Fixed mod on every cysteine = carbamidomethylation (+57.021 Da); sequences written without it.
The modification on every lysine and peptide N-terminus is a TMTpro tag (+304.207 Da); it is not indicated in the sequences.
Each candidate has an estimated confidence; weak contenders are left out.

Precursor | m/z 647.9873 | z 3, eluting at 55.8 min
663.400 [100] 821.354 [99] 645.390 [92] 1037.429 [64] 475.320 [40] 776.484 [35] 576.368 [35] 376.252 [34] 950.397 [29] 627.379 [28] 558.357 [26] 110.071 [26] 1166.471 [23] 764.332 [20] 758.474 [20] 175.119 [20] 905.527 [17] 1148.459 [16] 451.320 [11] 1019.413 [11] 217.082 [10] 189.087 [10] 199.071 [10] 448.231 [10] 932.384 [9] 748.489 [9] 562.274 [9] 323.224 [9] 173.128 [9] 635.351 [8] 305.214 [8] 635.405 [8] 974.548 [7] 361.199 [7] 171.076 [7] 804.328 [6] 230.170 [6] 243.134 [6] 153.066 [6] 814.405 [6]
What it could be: {"AVTSLESEGDSNSWR": 0.99}
Chemical formula: C75[13C]7H129N21[15N]2O31; Precursor error: +0.0 ppm; Share of listed intensity explained: 88%; Cleavages seen: 13 of 14; Protein: Rho guanine nucleotide exchange factor 28 (Arhgef28, P0C6P5); Residues: 769-783; Organism: Rattus norvegicus; Precursor neutral mass: 1940.940 Da; Stretches of unproven order: D10-S11
Assignments: 171.08 (int TS-H2O), 175.12 (y1), 189.09 (int TS), 199.07 (int ES-H2O), 217.08 (int ES), 243.13 (int LE), 305.21 (cleaved tag), 361.20 (y2), 376.25 (b1), 448.23 (y3), 475.32 (b2), 558.36 (b3-H2O), 562.27 (y4), 576.37 (b3), 635.41 (a4), 645.39 (b4-H2O), 663.40 (b4), 748.49 (a5), 758.47 (b5-H2O), 764.33 (y6), 776.48 (b5), 804.33 (y7-NH3), 821.35 (y7), 905.53 (b6), 932.38 (y8-H2O), 950.40 (y8), 974.55 (b7-H2O), 1019.41 (y9-H2O), 1037.43 (y9), 1148.46 (y10-H2O), 1166.47 (y10)

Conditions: Sample organism: Rattus norvegicus. The protease here was trypsin. Acquisition instrument: Q Exactive HF.